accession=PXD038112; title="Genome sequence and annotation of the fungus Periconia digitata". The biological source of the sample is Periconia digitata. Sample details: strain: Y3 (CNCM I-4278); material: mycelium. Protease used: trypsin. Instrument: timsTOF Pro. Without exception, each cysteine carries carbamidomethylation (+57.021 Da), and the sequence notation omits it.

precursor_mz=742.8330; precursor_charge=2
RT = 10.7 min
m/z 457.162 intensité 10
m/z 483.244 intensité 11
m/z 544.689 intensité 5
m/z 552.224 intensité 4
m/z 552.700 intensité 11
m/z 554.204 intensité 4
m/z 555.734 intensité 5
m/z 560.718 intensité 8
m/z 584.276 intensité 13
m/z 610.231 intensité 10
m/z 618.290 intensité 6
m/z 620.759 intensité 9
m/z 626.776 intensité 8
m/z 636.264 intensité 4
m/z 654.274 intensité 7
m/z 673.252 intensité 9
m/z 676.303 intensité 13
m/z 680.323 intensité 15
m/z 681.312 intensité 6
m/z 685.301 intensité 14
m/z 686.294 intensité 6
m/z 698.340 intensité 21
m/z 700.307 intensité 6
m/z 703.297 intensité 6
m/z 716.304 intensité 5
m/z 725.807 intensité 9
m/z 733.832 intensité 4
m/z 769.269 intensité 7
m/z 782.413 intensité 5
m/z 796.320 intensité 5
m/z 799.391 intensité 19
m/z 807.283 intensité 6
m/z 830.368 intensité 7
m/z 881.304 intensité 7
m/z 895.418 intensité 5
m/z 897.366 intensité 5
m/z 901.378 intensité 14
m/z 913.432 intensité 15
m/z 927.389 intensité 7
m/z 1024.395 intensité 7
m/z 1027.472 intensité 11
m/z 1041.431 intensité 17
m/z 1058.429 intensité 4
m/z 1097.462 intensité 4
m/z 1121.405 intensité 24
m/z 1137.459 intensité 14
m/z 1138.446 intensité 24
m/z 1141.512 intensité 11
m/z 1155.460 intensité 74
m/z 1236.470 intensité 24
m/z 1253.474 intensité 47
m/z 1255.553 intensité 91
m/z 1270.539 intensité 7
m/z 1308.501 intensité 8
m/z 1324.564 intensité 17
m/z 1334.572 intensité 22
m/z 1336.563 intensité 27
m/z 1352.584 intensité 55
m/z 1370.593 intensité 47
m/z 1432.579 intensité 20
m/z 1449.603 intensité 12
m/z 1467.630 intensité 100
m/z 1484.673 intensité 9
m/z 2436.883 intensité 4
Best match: LTPGNTNTNNNNNP - 0.99
Modifications: none
Molecular formula: C58H93N21O25
Calculated mass: 1483.6651 Da
Share of listed intensity explained: 37%
Bond coverage: 9 of 13
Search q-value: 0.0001
Protein match: ABC transporter domain-containing protein (PDIGIT_LOCUS3732, A0A9W4U8C4)
Location: 50-63
Precursor neutral mass: 1483.651 Da
Annotation: 483.244: b5, 680.323: b7-18, 681.312: b7-17, 686.294: y6, 698.340: b7, 733.832: prec-18^2+, 799.391: b8, 895.418: b9-18, 901.378: y8, 913.432: b9, 1027.472: b10, 1141.512: b11, 1155.460: y11-18, 1255.553: b12, 1270.539: y12, 1352.584: b13-17, 1484.673: prec